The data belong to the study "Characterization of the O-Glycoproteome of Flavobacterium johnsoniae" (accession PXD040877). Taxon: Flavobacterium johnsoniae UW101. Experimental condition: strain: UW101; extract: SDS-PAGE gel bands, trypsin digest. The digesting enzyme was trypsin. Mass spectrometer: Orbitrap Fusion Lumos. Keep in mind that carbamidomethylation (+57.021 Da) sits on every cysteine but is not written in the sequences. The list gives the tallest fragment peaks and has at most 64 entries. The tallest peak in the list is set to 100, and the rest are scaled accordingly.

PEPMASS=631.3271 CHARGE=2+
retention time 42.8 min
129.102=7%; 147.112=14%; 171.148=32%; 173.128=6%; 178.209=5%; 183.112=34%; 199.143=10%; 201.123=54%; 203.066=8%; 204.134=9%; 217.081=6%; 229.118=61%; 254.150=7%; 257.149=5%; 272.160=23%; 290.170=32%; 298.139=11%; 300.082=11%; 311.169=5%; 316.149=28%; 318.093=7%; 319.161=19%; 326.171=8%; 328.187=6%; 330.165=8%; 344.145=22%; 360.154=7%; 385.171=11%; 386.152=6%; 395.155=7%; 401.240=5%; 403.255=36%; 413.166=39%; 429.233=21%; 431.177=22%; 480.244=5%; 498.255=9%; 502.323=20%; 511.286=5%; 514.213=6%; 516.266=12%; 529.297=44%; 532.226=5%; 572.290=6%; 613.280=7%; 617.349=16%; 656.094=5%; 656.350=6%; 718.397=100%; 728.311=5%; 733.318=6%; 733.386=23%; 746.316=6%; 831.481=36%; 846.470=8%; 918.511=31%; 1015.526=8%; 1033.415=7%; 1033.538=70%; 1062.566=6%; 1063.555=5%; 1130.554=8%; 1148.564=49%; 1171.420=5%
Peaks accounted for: y(1)-H2O 129.102, y(1) 147.112, a(2) 201.123, DS internal 203.066, TD internal 217.081, b(2) 229.118, IE(+14.02) internal 257.149, y(2)-H2O 272.160, y(2) 290.170, DDS-H2O internal 300.082, a(3) 316.149, DDS internal 318.093, DVI internal 328.187, ITD internal 330.165, b(3) 344.145, y(3) 403.255, b(4)-H2O 413.166, ITDV internal 429.233, b(4) 431.177, y(4) 502.323, y(5) 617.349, y(6) 718.397, y(7) 831.481, y(8) 918.511, y(9)-H2O 1015.526, y(9) 1033.538, y(10)-H2O 1130.554, y(10) 1148.564
Sequences that fit:
#1 LDDSITDVIE(+14.02)K (high, 90%)
Modified residues: methylation on E10
Elemental formula: C54H92N12O22
Error: -4.2 ppm
Bond coverage: 10 of 10
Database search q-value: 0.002
From protein: ATP synthase subunit alpha (atpA, A5FL34)
Location: 505-515
Order not fixed by the main ion series: none